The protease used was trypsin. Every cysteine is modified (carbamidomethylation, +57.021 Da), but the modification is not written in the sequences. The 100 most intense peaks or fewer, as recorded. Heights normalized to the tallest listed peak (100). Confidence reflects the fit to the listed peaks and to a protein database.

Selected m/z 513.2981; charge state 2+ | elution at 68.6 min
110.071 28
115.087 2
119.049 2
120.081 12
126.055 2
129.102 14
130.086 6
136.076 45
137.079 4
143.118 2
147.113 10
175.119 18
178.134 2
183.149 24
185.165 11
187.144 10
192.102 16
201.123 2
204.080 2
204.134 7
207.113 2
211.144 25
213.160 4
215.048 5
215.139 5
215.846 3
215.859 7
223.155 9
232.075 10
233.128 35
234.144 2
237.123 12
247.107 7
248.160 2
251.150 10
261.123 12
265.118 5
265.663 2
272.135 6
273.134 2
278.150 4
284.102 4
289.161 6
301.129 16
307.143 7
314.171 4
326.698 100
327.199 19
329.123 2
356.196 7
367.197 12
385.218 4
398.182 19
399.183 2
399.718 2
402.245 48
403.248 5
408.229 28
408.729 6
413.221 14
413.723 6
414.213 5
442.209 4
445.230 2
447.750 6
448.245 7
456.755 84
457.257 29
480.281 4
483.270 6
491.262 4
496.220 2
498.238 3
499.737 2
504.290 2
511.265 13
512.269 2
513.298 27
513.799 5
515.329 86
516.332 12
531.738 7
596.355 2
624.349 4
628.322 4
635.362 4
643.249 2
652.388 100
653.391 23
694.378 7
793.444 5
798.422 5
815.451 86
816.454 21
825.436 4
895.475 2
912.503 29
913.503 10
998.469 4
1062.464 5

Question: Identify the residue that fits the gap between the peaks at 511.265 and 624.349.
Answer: It works out to 113.084, which fits leucine or isoleucine (L/I) (residue mass 113.084).

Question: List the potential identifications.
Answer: {"LPYHIINR": 0.99}

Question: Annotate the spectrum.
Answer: 110.071 is imm H | 136.076 is imm Y | 137.079 is imm Y 13C | 175.119 is y1+ | 183.149 is a2+ | 211.144 is b2+ | 223.155 is int HI-CO | 233.128 is int PY-CO | 251.150 is int HI | 261.123 is int PY | 272.135 is y2-NH3+ | 273.134 is int YH-CO | 289.161 is y2+ | 301.129 is int YH | 326.698 is y5++ | 327.199 is y5++ 13C | 356.196 is b3-H2O+ | 385.218 is y3-NH3+ | 398.182 is int PYH | 399.183 is int PYH 13C | 399.718 is y6-NH3++ | 402.245 is y3+ | 403.248 is y3+ 13C | 408.229 is y6++ | 408.729 is y6++ 13C | 414.213 is int YHI | 448.245 is y7-NH3++ | 456.755 is y7++ | 457.257 is y7++ 13C | 483.270 is a4+ | 504.290 is precursor-H2O++ | 511.265 is b4+ | 512.269 is b4+ 13C | 513.298 is precursor++ | 513.799 is precursor++ 13C | 515.329 is y4+ | 516.332 is y4+ 13C | 596.355 is a5+ | 624.349 is b5+ | 635.362 is y5-NH3+ | 652.388 is y5+ | 653.391 is y5+ 13C | 798.422 is y6-NH3+ | 815.451 is y6+ | 816.454 is y6+ 13C | 895.475 is y7-NH3+ | 912.503 is y7+ | 913.503 is y7+ 13C

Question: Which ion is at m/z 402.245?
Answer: The peak at m/z 402.245 belongs to y3+, i.e. the last 3 residues (INR), charge 1+.

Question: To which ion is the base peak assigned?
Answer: For m/z 652.388, the assignment is y5+: the last 5 residues (HIINR), charge 1+.

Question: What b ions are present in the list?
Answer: b2, b4 and b5.